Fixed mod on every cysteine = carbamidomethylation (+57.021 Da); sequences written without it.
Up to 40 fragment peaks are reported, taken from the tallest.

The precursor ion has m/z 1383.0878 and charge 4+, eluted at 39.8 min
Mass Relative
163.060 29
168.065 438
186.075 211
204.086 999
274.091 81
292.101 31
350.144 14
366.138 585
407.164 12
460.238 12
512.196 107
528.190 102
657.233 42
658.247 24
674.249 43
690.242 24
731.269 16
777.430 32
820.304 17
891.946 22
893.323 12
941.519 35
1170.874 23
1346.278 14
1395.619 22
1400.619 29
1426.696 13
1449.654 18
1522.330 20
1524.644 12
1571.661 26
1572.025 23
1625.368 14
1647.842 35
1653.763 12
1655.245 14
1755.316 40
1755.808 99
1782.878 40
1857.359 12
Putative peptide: unknown

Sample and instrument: Digestion: trypsin. Fragmented using HCD.